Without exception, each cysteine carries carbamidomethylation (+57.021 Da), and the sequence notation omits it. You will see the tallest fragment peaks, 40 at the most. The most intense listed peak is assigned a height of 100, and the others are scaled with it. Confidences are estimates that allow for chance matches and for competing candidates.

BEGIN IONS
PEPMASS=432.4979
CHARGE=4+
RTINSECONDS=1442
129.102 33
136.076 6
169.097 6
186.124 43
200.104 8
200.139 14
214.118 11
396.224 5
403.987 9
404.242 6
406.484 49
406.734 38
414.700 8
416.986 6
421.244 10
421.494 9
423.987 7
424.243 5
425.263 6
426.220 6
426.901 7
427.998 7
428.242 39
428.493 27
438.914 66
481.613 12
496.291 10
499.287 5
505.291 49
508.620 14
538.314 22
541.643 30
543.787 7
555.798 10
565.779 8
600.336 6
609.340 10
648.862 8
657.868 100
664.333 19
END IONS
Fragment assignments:
425.263: y3
609.340: y11^2
657.868: y12^2
438.914: y12^3
481.613: y13^3
505.291: y14^3
538.314: y15^3
403.987: y15^4
214.118: b2
600.336: y11-H2O^2
648.862: y12-H2O^2
396.224: b4-NH3
186.124: a2
427.998: p-H2O^4
428.242: p-NH3^4
200.139: int(AK)
404.242: y15^4 M+1
428.493: p-NH3^4 M+1
Leading candidate: NVAKPSSGPHTLLHIR
Certainty: very likely
Alternatives: nothing close
Precursor error: -0.8 ppm | Share of listed intensity explained: 59% | Cleavages seen: 6 of 15 | Observed mass: 1725.962 Da

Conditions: Sample conditions: run type: standard. Fragmentation: HCD. Source: synthetic peptides.